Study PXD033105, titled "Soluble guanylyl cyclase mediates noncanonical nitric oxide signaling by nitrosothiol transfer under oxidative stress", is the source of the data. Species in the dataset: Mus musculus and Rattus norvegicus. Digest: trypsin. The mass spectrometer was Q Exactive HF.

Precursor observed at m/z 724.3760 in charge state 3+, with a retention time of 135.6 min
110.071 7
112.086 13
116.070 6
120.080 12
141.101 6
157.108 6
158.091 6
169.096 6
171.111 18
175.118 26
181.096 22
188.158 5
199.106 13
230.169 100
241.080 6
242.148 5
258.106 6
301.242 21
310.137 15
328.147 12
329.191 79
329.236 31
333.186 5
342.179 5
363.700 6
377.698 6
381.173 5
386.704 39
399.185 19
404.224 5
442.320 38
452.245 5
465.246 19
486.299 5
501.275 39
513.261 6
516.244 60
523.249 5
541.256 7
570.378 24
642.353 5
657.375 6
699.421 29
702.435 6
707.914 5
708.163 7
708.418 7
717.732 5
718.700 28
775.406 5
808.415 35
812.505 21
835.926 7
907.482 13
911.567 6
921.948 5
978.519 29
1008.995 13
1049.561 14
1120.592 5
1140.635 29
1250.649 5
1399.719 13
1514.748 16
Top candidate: [TMT6plex]-VLQELVNDGSDDRPAGTR - near certain, 99%
PTMs: a TMT 6/10/11-plex tag on the N-terminus
Formula: C87[13C]4H152N27[15N]O33
Theoretical neutral mass: 2170.1181 Da
Precursor error: -5.5 ppm
Intensity explained: 66%
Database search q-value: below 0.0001
Taxon: Rattus norvegicus
Residues the ladder does not order: N7-D8, G9-D11, G16-T17
Peak identities: 175.118 y1 | 333.186 y3 | 404.224 y4 | 501.275 y5 | 657.375 y6 | 329.191 y6^2 | 386.704 y7^2 | 516.244 y10^2 | 921.948 y17^2 | 329.236 b1 | 442.320 b2 | 570.378 b3 | 699.421 b4 | 812.505 b5 | 911.567 b6 | 1140.635 b8 | 1399.719 b11 | 1514.748 b12 | 835.926 b13^2 | 157.108 y1-18 | 158.091 y1-17 | 377.698 y7-18^2 | 301.242 a1 | 718.700 precursor-17^3 | 141.101 internal PA-28 | 169.096 internal PA | 242.148 internal LQ | 258.106 internal QE | 112.086 imm R-17 | 230.169 cleaved tag